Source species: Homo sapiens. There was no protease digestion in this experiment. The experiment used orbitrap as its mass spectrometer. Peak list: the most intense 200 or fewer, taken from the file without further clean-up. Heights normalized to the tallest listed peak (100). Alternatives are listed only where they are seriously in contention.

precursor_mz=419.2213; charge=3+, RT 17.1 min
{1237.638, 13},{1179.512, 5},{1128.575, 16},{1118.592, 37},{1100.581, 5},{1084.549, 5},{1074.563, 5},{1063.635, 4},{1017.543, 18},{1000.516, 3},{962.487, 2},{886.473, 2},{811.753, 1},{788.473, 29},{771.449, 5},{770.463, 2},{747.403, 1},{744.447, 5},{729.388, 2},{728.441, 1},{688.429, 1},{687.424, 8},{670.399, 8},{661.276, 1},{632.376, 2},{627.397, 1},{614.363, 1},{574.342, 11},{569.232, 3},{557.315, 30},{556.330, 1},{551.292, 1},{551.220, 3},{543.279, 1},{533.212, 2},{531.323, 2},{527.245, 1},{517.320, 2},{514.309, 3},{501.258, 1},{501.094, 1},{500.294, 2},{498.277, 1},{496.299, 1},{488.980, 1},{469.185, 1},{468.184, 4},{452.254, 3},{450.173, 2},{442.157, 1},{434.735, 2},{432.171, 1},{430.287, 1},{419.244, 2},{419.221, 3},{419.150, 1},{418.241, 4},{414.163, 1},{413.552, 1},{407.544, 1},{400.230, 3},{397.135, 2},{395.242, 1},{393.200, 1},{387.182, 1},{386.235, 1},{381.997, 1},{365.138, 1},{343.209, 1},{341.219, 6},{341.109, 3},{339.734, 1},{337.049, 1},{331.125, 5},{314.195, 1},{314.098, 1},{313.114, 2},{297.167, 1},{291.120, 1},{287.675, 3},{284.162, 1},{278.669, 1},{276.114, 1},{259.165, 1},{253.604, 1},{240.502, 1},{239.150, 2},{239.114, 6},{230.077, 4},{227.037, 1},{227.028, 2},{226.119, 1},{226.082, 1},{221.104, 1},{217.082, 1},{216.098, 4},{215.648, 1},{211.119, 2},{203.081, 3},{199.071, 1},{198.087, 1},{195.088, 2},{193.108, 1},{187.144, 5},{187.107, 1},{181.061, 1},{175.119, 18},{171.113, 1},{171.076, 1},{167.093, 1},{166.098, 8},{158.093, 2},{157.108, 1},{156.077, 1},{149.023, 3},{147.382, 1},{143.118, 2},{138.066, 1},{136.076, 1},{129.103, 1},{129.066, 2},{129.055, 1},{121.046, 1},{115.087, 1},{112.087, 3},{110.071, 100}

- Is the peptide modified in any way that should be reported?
  The answer is no.

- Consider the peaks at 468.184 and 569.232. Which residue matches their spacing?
  Spacing 101.048 -> threonine (T), residue mass 101.048.

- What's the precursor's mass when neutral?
  The neutral mass is 1254.642 Da, from (m/z − 1.00728) × 3.

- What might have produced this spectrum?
  HTNDTIGSVRR - 0.99

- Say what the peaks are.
  110.071,imm. H
112.087,imm. R-NH3
143.118,internal-IG-CO
157.108,y1-H2O
158.093,y1-NH3
171.113,internal-IG
175.119,y1
187.107,internal-SV
198.087,internal-TN-H2O
199.071,internal-DT-H2O
211.119,a2
215.648,y3²⁺
216.098,internal-TN
217.082,internal-DT
221.104,b2-H2O
226.082,b4-NH3²⁺
230.077,internal-ND
239.114,b2
259.165,y4²⁺
276.114,b5-H2O²⁺
278.669,y5-H2O²⁺
287.675,y5²⁺
313.114,internal-TND-H2O
314.195,y2-NH3
331.125,internal-TND
343.209,internal-SVR
400.230,internal-GSVR
419.221,p³⁺
430.287,y3
432.171,internal-TNDT
450.173,b4-H2O
452.254,y8²⁺
468.184,b4
469.185,b4+i
500.294,y4-NH3
517.320,y4
551.220,b5-H2O
556.330,y5-H2O
557.315,y5-NH3
569.232,b5
574.342,y5
670.399,y6-NH3
687.424,y6
688.429,y6+i
770.463,y7-H2O
771.449,y7-NH3
788.473,y7
886.473,y8-NH3
1000.516,y9-NH3
1017.543,y9
1100.581,y10-H2O
1118.592,y10